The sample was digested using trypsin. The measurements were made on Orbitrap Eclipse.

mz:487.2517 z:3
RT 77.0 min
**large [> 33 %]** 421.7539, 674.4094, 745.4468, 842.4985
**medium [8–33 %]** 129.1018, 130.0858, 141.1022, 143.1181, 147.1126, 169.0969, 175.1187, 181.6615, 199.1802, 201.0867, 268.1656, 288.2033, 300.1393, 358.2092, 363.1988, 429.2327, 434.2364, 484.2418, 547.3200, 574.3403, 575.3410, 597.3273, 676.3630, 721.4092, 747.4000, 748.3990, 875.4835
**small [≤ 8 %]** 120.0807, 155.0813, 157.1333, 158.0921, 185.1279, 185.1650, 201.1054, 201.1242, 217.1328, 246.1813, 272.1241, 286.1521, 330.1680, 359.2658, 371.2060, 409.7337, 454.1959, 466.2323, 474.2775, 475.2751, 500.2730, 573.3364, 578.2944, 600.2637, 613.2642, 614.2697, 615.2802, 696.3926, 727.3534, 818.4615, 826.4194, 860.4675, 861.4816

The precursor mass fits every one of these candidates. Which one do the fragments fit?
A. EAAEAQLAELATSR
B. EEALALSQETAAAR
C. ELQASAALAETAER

Best fit: A
Matches among the b and y ions: 9 for A, 1 for B and 1 for C.

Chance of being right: 99%
Identified fragments: 158.09 -> y1-NH3, 175.12 -> y1, 201.09 -> b2, 272.12 -> b3, 330.17 -> y6-NH3++, 363.20 -> y3, 434.24 -> y4, 454.20 -> b5-H2O, 547.32 -> y5, 600.26 -> b6, 676.36 -> y6, 747.40 -> y7
Another precursor seems to contribute: MPAVTDLVK (2+), giving 147.11 -> y1, 246.18 -> y2, 300.14 -> b3, 359.27 -> y3, 575.34 -> y5, 615.28 -> b6, 674.41 -> y6, 745.45 -> y7, 842.50 -> y8